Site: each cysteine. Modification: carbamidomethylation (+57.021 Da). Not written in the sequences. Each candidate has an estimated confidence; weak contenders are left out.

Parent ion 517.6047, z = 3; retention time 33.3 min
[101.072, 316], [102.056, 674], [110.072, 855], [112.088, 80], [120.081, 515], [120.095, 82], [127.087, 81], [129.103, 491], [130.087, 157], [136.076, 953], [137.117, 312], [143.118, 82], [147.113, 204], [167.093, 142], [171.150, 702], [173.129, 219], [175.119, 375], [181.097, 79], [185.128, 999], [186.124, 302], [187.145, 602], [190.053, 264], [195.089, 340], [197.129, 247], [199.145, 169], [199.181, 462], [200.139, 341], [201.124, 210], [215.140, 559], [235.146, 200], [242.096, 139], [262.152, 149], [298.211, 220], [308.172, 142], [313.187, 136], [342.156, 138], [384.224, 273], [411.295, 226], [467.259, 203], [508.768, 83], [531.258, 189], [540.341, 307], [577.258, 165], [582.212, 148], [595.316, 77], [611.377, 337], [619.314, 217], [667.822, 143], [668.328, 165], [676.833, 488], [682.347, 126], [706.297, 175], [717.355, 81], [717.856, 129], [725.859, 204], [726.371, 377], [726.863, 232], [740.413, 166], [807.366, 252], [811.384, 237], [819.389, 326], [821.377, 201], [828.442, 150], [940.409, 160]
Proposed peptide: VVDR[Label:13C(6)15N(4)]DSEEAEIIR[Label:13C(6)15N(4)]
Est. probability: 99%
Modifications: a heavy SILAC label on R4 and a heavy SILAC label on R13
Molecular formula: C51[13C]12H107N11[15N]8O25
Precursor mass error: +4.6 ppm
Bonds covered: 11 of 12
Source protein: Poly [ADP-ribose] polymerase 1 (PARP1, P09874)
Location: 803-815
Precursor neutral mass: 1549.792 Da
Assignments: 102.06 immonium E, 171.15 a2, 185.13 y1, 199.15 b2, 298.21 y2, 411.30 y3, 540.34 y4, 595.32 b5, 611.38 y5, 619.31 y10++, 667.82 y11-H2O++, 668.33 y11-NH3++, 676.83 y11++, 682.35 b6, 717.36 y12-H2O++, 717.86 y12-NH3++, 726.37 y12++, 740.41 y6, 811.38 b7, 940.41 b8

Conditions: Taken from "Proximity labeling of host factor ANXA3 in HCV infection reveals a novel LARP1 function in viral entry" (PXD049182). Sample details: organism: Homo sapiens; hepatitis C virus; strain: Huh7.5; material: cell lysate streptavidin pull-down; extract: biotinylated proteins, streptavidin enrichment, in-gel trypsin digest. Digestion protease: trypsin. The instrument was Q Exactive, and the fragmentation method was HCD.